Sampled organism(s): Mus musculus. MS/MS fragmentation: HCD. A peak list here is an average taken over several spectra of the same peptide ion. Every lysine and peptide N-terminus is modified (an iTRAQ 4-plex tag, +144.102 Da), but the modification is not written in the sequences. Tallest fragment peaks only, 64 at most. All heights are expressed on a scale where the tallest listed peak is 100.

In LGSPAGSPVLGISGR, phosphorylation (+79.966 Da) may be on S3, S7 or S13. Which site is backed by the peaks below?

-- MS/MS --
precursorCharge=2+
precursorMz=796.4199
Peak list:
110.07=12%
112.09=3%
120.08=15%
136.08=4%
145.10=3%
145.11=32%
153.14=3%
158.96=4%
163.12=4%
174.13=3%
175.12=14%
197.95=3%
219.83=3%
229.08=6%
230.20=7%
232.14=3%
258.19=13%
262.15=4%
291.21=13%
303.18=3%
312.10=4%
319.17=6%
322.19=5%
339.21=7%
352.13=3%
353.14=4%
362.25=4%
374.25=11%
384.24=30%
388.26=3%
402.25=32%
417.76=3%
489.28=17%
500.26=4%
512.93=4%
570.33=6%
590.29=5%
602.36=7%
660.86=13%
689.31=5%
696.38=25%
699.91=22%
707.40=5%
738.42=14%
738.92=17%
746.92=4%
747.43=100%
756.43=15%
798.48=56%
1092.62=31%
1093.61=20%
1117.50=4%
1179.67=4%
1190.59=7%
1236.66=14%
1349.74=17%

Looking at b3 at 402.25, b5 at 570.33 and y12 at 1190.59, the match is with S7, not with S3. A modification at S7 accounts for y5 at 489.28, y6 at 602.36 and y8 at 798.48, whereas one at S13 does not. The modified residue is S7: LGSPAGS[+79.9663]PVLGISGR.

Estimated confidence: almost certain
Ion assignments: R-NH3 immonium 112.09, intact tag 145.11, y1 175.12, a1 230.20, y2 232.14, b1 258.19, y3 319.17, a3 374.25, b3-H2O 384.24, b3 402.25, y5 489.28, b5 570.33, y6 602.36, b7-H3PO4 696.38, precursor-H3PO4 2+ 747.43, y8 798.48, y12-H3PO4 1092.62, y12-H3PO4 isotope 1093.61, y12 1190.59, y14-H3PO4 1236.66